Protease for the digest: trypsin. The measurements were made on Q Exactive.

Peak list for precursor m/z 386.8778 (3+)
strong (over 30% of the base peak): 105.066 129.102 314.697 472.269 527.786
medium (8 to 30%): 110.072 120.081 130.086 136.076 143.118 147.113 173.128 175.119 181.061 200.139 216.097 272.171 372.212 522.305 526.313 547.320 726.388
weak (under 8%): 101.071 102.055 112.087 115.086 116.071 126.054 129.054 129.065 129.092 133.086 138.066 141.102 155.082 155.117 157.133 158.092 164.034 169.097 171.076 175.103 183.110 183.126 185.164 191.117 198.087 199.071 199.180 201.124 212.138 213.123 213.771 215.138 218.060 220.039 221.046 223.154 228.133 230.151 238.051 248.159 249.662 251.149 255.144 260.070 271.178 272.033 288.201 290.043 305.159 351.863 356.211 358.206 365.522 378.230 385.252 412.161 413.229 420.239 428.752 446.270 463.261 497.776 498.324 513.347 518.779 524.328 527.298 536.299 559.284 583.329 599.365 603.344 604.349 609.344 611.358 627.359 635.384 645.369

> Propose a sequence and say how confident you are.
SQSLDSRLPR
Conf.: 99%

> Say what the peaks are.
314.70 [y5++] | 472.27 [y8++] | 527.79 [y9-NH3++] | 173.13 [int SL-CO] | 175.12 [y1] | 216.10 [b2] | 726.39 [y6-NH3] | 272.17 [y2] | 372.21 [y6++] | 201.12 [int SL] | 112.09 [immonium R-NH3] | 199.07 [b2-NH3] | 428.75 [y7++] | 385.25 [y3] | 527.30 [y9-H2O++] | 536.30 [y9++] | 611.36 [y5-NH3] | 463.26 [y8-H2O++] | 255.14 [y2-NH3] | 158.09 [y1-NH3] | 524.33 [y4-NH3] | 198.09 [b2-H2O] | 271.18 [y4++] | 101.07 [immonium Q] | 420.24 [y7-NH3++]

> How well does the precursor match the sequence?
Error in ppm: -3.2 (calculated m/z 386.8790).